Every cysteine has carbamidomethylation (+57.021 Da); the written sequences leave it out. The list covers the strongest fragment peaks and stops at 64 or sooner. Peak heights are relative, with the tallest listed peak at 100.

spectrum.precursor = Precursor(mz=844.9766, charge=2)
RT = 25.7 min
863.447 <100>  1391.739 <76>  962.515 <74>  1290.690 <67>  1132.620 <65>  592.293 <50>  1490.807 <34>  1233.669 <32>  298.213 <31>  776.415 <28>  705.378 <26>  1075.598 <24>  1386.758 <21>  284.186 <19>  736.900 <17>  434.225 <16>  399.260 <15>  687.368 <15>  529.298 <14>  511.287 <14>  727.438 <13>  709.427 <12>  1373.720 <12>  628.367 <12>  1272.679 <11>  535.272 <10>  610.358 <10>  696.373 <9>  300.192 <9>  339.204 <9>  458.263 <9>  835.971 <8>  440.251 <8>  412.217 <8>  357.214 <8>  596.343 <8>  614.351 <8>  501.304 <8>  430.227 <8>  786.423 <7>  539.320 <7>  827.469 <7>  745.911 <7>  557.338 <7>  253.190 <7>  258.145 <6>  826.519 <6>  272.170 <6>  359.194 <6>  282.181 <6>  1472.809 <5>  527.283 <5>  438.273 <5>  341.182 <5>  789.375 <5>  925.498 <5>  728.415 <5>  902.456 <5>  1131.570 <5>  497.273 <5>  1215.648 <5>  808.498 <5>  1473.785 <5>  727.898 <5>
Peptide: VVVTGTGLVSALGTGTEK (0.99)
PTMs: none
Theoretical neutral mass: 1687.9356 Da
Matched intensity: 80%
Bonds covered: 13 of 17
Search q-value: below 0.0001
Residues whose order the peaks leave open: G15-K18
What each peak is: y_2-H2O at 258.145, int. VVT-H2O at 282.181, b_3 at 298.213, int. VVT at 300.192, int. VVTG at 357.214, y_3-H2O at 359.194, b_4 at 399.260, y_4 at 434.225, b_5-H2O at 438.273, y_11-H2O++ at 529.298, y_5 at 535.272, b_6-H2O at 539.320, y_6 at 592.293, b_7-H2O at 596.343, b_7 at 614.351, y_7-H2O at 687.368, y_15++ at 696.373, y_7 at 705.378, b_8-H2O at 709.427, b_8 at 727.438, y_16-H2O++ at 736.900, y_16++ at 745.911, y_8 at 776.415, b_9-H2O at 808.498, precursor-H2O++ at 835.971, y_9 at 863.447, y_10 at 962.515, y_11 at 1075.598, y_12 at 1132.620, y_13-H2O at 1215.648, y_13 at 1233.669, y_14-H2O at 1272.679, y_14 at 1290.690, y_15-H2O at 1373.720, y_15 at 1391.739, y_16-H2O at 1472.809, y_16-NH3 at 1473.785, y_16 at 1490.807

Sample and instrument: Source species: Myxococcus xanthus. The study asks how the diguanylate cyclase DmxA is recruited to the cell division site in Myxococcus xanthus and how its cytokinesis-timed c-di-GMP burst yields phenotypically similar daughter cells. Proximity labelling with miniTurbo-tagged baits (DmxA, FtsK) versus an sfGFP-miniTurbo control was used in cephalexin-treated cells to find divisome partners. The sample was digested using trypsin. Tandem mass spectra were obtained on Orbitrap Exploris 480 by means of HCD fragmentation.